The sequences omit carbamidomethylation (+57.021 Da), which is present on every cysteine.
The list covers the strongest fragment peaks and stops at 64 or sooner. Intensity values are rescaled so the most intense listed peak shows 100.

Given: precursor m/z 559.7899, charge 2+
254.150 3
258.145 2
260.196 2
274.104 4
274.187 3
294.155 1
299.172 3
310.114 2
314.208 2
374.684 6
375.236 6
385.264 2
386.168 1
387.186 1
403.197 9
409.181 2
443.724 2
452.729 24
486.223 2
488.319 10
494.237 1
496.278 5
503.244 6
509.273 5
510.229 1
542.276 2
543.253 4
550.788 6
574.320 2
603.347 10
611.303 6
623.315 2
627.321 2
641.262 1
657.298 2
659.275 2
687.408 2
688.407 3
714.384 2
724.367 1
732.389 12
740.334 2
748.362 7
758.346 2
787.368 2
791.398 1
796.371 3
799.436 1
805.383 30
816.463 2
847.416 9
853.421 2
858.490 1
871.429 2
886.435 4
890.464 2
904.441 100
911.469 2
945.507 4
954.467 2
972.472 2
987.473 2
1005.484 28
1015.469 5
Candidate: LTGDEDLTVR (confident, 99%)
Monoisotopic mass: 1117.5615 Da
Error: +3.3 ppm
Intensity explained: 55%
Bond coverage: 8 of 9
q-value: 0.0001
Source protein: Bactofilin BacP (bacP, Q1D3H2)
Location: 28-37
Species: Myxococcus xanthus
What each peak is: 254.15 b3-H2O; 274.10 internal TGD; 274.19 y2; 314.21 internal LTV; 375.24 y3; 387.19 b4; 488.32 y4; 494.24 y9-H2O²⁺; 503.24 y9²⁺; 550.79 parent-H2O²⁺; 603.35 y5; 714.38 y6-H2O; 732.39 y6; 847.42 y7; 886.44 y8-H2O; 904.44 y8; 987.47 y9-H2O; 1005.48 y9

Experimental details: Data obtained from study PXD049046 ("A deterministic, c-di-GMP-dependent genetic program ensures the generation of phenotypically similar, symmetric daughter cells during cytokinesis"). organism=Myxococcus xanthus. Experimental condition: material: cells; treatment: biotin 100 µM and cephalexin 35 µg/ml; time: 4 h; medium: 1% CTT liquid medium; extract: streptavidin enrichment of biotinylated proteins, on-bead tryptic digest. The digest was prepared with trypsin. The mass spectrometer used was Orbitrap Exploris 480, with HCD as the fragmentation method.